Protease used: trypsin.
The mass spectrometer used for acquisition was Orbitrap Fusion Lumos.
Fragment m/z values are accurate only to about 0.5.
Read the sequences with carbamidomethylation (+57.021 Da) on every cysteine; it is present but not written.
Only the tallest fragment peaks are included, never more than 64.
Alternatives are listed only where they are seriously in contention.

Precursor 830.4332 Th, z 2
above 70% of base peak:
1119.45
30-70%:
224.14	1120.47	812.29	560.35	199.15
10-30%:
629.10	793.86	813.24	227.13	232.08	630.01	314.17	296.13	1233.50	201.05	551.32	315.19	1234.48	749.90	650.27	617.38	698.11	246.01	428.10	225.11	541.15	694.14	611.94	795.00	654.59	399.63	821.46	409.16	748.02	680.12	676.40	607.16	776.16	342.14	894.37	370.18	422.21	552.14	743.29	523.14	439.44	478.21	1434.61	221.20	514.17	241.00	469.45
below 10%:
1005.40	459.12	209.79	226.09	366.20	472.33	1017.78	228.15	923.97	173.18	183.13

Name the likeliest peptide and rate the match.
1. ILSLNPQEDVEFQK [0.99]

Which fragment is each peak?
a2 199.15, b2 227.13, b3-H2O 296.13, b3 314.17, b4-H2O 409.16, y3 422.21, b5 541.15, y4 551.32, y9^2 560.35, y10^2 617.38, y5 650.27, precursor-H2O^2 821.46, y7 894.37, y8-NH3 1005.40, y9 1119.45, y9 13C 1120.47, y10 1233.50, y10 13C 1234.48